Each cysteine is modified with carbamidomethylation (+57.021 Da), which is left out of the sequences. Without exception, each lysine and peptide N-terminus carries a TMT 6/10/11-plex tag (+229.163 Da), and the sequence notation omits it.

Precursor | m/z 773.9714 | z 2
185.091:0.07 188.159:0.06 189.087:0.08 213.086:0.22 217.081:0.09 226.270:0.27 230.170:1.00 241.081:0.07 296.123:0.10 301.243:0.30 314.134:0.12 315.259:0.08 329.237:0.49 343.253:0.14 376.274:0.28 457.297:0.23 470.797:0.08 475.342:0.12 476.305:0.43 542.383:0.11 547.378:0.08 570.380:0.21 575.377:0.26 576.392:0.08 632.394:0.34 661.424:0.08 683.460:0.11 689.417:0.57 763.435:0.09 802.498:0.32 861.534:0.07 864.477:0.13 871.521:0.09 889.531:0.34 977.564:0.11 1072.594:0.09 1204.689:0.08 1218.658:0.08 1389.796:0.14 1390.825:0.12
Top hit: LNLLTCQVK
Chance of being right: 0.99
Molecular formula: C63[13C]8H125N15[15N]2O18S; Calculated monoisotopic mass: 1545.9318 Da; Cleavages seen: 7 of 8; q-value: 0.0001; Observed mass: 1545.928 Da; Stretches of unproven order: C6-Q7
Fragment matches: 230.170 [cleaved tag], 315.259 [a1], 343.253 [b1], 376.274 [y1], 457.297 [b2], 475.342 [y2], 542.383 [a3], 570.380 [b3], 683.460 [b4], 763.435 [y4], 864.477 [y5], 977.564 [y6], 1072.594 [b7], 1204.689 [y8]

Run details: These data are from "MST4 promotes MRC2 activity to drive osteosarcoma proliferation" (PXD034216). Sampled organism(s): Homo sapiens. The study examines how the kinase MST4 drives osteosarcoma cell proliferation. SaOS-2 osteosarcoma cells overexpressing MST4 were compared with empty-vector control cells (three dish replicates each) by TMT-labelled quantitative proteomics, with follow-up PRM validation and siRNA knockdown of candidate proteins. Cell pellets lysed in SDT buffer, FASP trypsin digestion, TMT 6-plex labelling, high-pH reverse-phase fractionation, nanoLC C18 separation, Orbitrap data-dependent top10 HCD acquisition in positive mode. The peptides come from proteins digested with trypsin. Mass spectrometer Orbitrap Fusion, fragmentation HCD.